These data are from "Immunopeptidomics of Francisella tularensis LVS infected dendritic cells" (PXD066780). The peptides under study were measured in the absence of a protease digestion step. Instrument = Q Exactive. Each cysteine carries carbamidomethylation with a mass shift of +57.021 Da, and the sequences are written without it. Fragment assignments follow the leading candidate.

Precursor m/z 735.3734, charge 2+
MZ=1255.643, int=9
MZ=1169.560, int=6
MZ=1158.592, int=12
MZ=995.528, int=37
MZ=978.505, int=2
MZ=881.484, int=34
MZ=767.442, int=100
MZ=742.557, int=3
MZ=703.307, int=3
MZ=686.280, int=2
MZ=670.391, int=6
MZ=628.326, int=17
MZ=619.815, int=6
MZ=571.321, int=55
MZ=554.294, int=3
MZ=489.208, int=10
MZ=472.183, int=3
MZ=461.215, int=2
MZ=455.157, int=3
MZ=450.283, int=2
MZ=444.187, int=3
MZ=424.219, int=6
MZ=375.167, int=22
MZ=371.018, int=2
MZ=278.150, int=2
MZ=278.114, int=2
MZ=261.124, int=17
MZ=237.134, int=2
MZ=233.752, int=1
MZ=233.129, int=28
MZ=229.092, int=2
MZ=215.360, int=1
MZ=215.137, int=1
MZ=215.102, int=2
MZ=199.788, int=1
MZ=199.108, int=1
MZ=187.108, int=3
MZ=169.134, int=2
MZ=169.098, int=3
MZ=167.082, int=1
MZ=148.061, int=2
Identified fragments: 148.061 y1 | 571.321 y5 | 670.391 y6 | 767.442 y7 | 881.484 y8 | 995.528 y9 | 1158.592 y10 | 1255.643 y11 | 628.326 y11++ | 215.102 b2 | 703.307 b6 | 554.294 y5-NH3 | 978.505 y9-NH3 | 619.815 y11-NH3++ | 686.280 b6-NH3 | 187.108 a2 | 229.092 internal NN | 233.129 internal PY-CO | 261.124 internal PY | 278.114 internal YN | 375.167 internal PYN | 450.283 internal PVPR | 489.208 internal PYNN
Top hit: VDPYNNPVPRGLE
Estimated confidence: almost certain
Also possible: none in contention
Mods: none
Monoisotopic mass: 1468.7310 Da
Precursor error: +0.8 ppm
Protein: Aquaporin-3 (Aqp3, Q8R2N1)
Location: 179-191